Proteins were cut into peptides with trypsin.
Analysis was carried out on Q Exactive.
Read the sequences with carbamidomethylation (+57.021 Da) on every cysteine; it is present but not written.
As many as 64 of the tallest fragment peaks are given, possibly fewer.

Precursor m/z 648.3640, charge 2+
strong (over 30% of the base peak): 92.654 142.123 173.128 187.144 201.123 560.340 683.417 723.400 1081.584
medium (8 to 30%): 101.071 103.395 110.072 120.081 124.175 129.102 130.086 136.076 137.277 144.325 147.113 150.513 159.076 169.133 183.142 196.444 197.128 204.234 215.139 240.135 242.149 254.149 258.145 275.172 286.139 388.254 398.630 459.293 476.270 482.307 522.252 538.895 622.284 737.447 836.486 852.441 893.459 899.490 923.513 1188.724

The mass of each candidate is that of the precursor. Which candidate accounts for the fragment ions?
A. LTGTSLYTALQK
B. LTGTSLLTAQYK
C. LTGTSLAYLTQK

A fits best.

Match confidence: very high, 99%
Assigned peaks:
  147.11 y1
  275.17 y2
  388.25 y3
  459.29 y4
  560.34 y5
  723.40 y6
  836.49 y7
  923.51 y8
  1081.58 y10
  215.14 b2
  129.10 y1-H2O
  130.09 y1-NH3
  258.15 y2-NH3
  197.13 b2-H2O
  254.15 b3-H2O
  187.14 a2
  101.07 imm Q
  136.08 imm Y